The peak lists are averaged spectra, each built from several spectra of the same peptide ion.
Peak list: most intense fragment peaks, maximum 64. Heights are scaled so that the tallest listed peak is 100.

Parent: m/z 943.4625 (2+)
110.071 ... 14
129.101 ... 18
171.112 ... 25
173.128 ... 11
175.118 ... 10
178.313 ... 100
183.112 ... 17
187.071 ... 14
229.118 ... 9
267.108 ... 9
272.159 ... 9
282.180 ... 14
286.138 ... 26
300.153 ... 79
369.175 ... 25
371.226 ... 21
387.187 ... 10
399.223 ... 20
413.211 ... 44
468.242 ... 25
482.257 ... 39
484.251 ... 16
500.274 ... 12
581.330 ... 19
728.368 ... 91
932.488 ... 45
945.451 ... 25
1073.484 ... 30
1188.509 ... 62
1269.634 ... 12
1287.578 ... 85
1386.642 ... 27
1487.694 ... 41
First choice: IGEVTVVDESEPFAHEK
Certainty: very high, 99%
Share of listed intensity explained: 72% | Bond coverage: 10 of 16 | Protein match: Bifunctional aldehyde-alcohol dehydrogenase AdhE (adhE, P0A9Q7) | Residues: 320-336 | Protein's organism: Escherichia coli | Stretches of unproven order: I1-G2, E9-E11, P12-F13, H15-K17
Explained peaks: {"110.071": "imm(H)", "129.101": "y1-H2O", "171.112": "b2", "187.071": "internal-GE", "229.118": "internal-EV", "267.108": "internal-HE", "272.159": "a3", "286.138": "internal-GEV", "300.153": "b3", "371.226": "a4", "387.187": "internal-GEVT", "399.223": "b4", "413.211": "y3", "482.257": "b5-H2O", "484.251": "y4", "500.274": "b5", "581.330": "b6-H2O", "728.368": "y6", "1073.484": "y9", "1188.509": "y10", "1287.578": "y11", "1386.642": "y12", "1487.694": "y13"}

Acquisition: The origin of the sample is Escherichia coli. Fragmented by HCD.